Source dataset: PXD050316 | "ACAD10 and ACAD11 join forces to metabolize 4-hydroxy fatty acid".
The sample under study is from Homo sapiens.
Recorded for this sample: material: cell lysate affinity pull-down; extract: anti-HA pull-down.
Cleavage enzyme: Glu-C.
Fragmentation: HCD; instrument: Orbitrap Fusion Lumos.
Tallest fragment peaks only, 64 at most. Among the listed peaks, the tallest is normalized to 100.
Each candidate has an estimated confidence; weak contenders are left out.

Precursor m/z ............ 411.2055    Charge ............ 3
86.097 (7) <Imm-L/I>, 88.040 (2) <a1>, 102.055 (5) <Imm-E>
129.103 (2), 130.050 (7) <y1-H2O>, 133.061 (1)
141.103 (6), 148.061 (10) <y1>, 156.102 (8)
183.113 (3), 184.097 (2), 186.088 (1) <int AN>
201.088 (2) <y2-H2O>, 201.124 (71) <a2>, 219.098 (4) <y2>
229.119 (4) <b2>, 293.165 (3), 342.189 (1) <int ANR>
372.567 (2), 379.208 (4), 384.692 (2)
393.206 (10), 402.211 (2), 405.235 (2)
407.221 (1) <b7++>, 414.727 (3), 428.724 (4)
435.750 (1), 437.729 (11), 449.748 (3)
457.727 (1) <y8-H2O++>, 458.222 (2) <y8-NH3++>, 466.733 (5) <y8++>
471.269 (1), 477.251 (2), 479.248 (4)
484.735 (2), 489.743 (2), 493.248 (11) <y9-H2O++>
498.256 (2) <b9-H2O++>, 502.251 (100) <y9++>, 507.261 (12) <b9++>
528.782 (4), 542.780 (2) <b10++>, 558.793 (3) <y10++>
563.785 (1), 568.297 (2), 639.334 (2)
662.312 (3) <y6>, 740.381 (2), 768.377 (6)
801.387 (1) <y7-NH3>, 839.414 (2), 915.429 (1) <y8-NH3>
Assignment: DIANRSRAEAE (prob. 0.99)
Formula: C48H82N18O20 | Backbone bonds with an ion: 7 of 10 | Neutral mass: 1230.595 Da | Residues whose order the peaks leave open: N4-R5, S6-R7, A8-E9